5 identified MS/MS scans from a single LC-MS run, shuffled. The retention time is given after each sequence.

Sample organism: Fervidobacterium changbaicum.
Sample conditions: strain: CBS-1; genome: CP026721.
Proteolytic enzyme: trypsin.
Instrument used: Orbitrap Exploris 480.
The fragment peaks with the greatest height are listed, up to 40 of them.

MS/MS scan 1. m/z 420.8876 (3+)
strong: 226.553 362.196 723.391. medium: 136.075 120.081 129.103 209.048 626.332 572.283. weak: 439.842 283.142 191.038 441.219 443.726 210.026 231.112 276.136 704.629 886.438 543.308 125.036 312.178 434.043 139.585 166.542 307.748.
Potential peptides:
1) VQFYPGKEHR [0.99]
Peak labels:
120.081,immonium F
136.075,immonium Y
312.178,y2
362.196,y6^2
441.219,y3
443.726,y7^2
572.283,y9-H2O^2
626.332,y5
723.391,y6
886.438,y7
Recorded at 19.0 min

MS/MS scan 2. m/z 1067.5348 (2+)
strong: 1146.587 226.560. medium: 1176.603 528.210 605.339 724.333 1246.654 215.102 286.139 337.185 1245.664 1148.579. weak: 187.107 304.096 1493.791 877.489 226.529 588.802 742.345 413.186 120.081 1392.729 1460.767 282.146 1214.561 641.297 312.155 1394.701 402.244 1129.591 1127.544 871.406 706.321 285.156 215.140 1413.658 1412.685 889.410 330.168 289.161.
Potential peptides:
1) [-17.0265]-QLGMDITFVPGDFNTLINR [0.99]
Peak labels:
120.081,immonium F
215.140,int(IT)
282.146,b3
289.161,y2
304.096,int(GMD)
312.155,int(DIT-H2O)
330.168,int(DIT)
402.244,y3
413.186,b4
528.210,b5
641.297,b6
724.333,b7-H2O
742.345,b7
871.406,b8-H2O
877.489,y7
889.410,b8
1146.587,y10
1245.664,y11
1392.729,y12
1493.791,y13
Recorded at 99.8 min

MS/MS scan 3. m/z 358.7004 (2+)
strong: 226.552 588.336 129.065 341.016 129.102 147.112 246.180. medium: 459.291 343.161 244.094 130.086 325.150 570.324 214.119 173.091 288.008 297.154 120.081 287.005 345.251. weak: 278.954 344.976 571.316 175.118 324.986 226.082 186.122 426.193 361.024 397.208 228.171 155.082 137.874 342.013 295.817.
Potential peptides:
1) GAENVVK [0.98]
Peak labels:
129.065,b2
129.102,y1-H2O
130.086,y1-NH3
147.112,y1
228.171,y2-H2O
246.180,y2
325.150,int(ENV-H2O)
343.161,int(ENV)
345.251,y3
459.291,y4
570.324,y5-H2O
588.336,y5
Recorded at 14.2 min

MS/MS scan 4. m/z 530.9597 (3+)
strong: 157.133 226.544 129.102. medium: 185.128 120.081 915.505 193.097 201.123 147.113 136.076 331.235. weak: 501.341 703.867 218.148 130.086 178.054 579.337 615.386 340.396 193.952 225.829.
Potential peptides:
1) ALESFKNWNGILAK [0.99]
Peak labels:
120.081,immonium F
129.102,y1-H2O
130.086,y1-NH3
147.113,y1
157.133,a2
185.128,b2
201.123,y2-NH3
218.148,y2
331.235,y3
501.341,y5
615.386,y6
703.867,y12^2
915.505,y8
Recorded at 67.8 min

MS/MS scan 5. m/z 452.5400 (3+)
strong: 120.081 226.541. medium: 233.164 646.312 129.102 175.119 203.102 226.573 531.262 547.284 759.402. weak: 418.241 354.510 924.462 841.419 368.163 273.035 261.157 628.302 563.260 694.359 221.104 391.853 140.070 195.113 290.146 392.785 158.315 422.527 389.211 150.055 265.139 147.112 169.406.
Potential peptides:
1) TEHM[+15.9949]FFEKDR [0.99]
Peak labels:
120.081,immonium F
175.119,y1
203.102,a2
265.139,y4-H2O^2
290.146,y2
418.241,y3
531.262,y8-CH4SO^2
547.284,y4
563.260,y8^2
694.359,y5
841.419,y6
924.462,y7-CH4SO
Recorded at 18.9 min